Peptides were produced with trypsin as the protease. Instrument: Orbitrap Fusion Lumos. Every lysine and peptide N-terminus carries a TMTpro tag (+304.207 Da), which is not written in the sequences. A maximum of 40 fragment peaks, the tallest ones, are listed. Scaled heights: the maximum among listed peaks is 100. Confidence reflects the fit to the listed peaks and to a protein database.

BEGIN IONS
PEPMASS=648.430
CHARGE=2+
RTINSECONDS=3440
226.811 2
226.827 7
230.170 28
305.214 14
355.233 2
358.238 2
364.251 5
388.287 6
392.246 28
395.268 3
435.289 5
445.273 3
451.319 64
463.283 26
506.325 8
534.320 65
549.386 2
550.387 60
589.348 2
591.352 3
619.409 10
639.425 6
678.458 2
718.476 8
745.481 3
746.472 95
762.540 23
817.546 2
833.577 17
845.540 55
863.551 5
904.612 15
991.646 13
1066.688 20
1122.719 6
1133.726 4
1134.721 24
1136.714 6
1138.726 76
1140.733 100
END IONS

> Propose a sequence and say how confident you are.
* SAALVVK	very likely, 95%

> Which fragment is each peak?
y1 (451.319), y2 (550.387), y4 (762.540), y5 (833.577), y6 (904.612), b1 (392.246), b2 (463.283), b3 (534.320), b5 (746.472), b6 (845.540), b2-H2O (445.273), a1 (364.251), a2 (435.289), a3 (506.325), a5 (718.476), a6 (817.546), precursor-H2O(2+) (639.425), int AALV (355.233), cleaved tag (305.214)